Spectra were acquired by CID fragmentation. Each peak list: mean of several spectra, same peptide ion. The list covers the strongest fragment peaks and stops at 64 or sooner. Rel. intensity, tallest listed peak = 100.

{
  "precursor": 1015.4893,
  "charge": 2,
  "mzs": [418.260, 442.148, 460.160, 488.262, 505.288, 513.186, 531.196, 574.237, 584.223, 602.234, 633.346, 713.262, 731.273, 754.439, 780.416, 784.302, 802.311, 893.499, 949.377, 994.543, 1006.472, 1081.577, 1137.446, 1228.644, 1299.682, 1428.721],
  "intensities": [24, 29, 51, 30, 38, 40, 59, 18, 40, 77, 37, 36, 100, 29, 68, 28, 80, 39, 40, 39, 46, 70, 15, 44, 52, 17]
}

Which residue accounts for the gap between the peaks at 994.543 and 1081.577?
Measured gap 87.034 versus residue mass 87.032: a match to serine (S).

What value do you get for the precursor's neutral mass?
By the relation M = (m/z − 1.00728) × 2, M is 2028.964 Da.

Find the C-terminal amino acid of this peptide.
Lysine, written K.

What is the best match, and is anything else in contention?
ADDGTAAEAFSTLFQSALSK, near certain, 99%

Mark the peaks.
418.26 (y4); 442.15 (b5-H2O); 460.16 (b5); 488.26 (y5-NH3); 505.29 (y5); 513.19 (b6-H2O); 531.20 (b6); 574.24 (a7); 584.22 (b7-H2O); 602.23 (b7); 633.35 (y6); 713.26 (b8-H2O); 731.27 (b8); 780.42 (y7); 784.30 (b9-H2O); 802.31 (b9); 893.50 (y8); 949.38 (b10); 994.54 (y9); 1006.47 (precursor-H2O 2+); 1081.58 (y10); 1137.45 (b12); 1228.64 (y11); 1299.68 (y12); 1428.72 (y13)

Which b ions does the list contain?
b5, b6, b7, b8, b9, b10 and b12.

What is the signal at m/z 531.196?
Ion b6 is the peak at m/z 531.196: the first 6 residues (ADDGTA), charge 1+.